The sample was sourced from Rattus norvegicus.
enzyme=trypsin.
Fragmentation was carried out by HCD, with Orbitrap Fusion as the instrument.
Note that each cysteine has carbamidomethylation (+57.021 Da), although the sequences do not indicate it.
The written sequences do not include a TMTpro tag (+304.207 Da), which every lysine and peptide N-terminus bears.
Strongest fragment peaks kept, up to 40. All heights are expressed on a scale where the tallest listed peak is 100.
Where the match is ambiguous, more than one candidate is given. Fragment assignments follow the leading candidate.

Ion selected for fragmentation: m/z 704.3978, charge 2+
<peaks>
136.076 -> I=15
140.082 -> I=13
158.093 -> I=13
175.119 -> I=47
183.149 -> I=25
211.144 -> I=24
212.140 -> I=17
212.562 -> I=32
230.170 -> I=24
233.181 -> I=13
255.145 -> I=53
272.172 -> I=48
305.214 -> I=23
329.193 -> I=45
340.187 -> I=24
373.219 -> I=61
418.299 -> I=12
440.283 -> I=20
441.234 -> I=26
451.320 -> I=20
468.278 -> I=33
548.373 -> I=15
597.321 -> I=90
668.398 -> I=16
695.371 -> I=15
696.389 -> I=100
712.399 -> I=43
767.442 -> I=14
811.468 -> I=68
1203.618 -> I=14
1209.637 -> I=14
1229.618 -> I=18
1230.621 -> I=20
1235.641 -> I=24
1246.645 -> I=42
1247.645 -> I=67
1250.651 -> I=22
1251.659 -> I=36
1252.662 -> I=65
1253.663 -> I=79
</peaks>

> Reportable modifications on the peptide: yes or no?
No modifications to list.

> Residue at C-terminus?
The residue is arginine (R).

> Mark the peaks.
175.119 is y1, 272.172 is y2, 373.219 is y3, 712.399 is y6, 811.468 is y7, 468.278 is b1, 597.321 is b2, 696.389 is b3, 158.093 is y1-NH3, 255.145 is y2-NH3, 695.371 is y6-NH3, 440.283 is a1, 668.398 is a3, 183.149 is int. PL-CO, 211.144 is int. PL, 340.187 is int. PLE, 441.234 is int. PLET, 136.076 is Y immonium, 305.214 is cleaved tag

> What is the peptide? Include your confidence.
1. YEVPLETPR - 99%

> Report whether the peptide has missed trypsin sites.
Count: 0.

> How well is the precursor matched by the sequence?
Referenced to the computed m/z of 704.3938, the error is +5.7 ppm.

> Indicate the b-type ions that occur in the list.
b1, b2 and b3.